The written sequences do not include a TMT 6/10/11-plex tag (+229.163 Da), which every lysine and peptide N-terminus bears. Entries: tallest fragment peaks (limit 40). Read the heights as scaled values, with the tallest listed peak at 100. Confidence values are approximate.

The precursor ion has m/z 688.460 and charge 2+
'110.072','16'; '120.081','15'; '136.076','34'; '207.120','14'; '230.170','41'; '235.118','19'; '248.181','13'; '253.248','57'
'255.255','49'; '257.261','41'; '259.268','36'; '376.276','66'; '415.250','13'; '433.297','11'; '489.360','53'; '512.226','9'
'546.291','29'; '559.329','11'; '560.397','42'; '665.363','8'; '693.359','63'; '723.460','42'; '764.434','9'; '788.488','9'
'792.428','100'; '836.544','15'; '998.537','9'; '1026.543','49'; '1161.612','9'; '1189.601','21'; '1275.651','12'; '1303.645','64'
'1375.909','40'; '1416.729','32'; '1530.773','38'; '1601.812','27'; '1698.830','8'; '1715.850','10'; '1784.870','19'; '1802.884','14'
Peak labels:
376.28	y1 +K
788.49	b5
1375.91	parent
120.08	immonium F
230.17	intact tag
Best hit: FNLLAIVK (good)
Intensity explained: 15% | Bonds covered: 2 of 7 | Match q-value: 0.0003 | From protein: Ubiquitin carboxyl-terminal hydrolase (KIW84_061413, A0A9D4W5S2) | Order not shown by the fragments: F1-A5, I6-V7
Probably mixed in: NAMFVPHYNLNANSIIYALK [z=4] - b2 415.25, y2 489.36, b3 546.29, y3 560.40, b4 693.36, y4 723.46, b5 792.43, y5 836.54, b7 1026.54, b8 1189.60, b9 1303.65, b10 1416.73, b11 1530.77, b12 1601.81, b13 1715.85, b14 1802.88

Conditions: Sample source (organism): Lathyrus oleraceus subsp. oleraceus. Sample details: material: seed protein isolate. Proteins were subjected to digestion with trypsin. The instrument in this experiment was Q Exactive.